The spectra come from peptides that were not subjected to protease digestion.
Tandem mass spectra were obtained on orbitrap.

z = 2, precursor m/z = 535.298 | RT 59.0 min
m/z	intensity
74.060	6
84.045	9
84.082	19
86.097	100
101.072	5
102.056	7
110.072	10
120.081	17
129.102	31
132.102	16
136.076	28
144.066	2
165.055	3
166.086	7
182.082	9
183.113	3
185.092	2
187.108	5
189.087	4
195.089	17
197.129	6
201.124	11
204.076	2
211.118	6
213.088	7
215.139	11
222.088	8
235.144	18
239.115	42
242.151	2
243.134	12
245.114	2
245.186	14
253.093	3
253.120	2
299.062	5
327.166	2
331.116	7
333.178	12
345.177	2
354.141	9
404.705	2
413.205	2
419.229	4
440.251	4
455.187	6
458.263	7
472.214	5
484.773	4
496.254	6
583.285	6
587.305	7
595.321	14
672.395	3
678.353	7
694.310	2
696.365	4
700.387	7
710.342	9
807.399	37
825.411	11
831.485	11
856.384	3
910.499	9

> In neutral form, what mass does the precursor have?
That works out to 1068.581 Da: (m/z − 1.00728) × 2.

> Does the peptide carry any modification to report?
No, there is none to report.

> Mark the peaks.
132.102: y1 +L
245.186: y2 +L
831.485: y7
484.773: y8(2+) +H
239.115: b2 +TH
354.141: b3 +D
455.187: b4 +T
583.285: b5 +K
696.365: b6 +I
825.411: b7 +E
413.205: b7(2+)
678.353: b6-18
807.399: b7-18
74.060: a1
211.118: a2
215.139: int(IE-28)
243.134: int(IE)
253.093: int(HD)
327.166: int(DTK-18)
345.177: int(DTK)
458.263: int(DTKI)
84.045: imm(E-18)
84.082: imm(K-17)
86.097: imm(L/I)
102.056: imm(E)
110.072: imm(H)

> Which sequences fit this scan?
- THDTKIELL - 99%

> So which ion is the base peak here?
The signal at m/z 86.097 corresponds to imm(L/I), namely the immonium ion of leucine or isoleucine.

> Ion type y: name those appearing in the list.
y1, y2, y7 and y8.

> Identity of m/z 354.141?
The peak at m/z 354.141 is b3: the first 3 residues (THD), charge 1+.

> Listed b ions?
b2, b3, b4, b5, b6 and b7.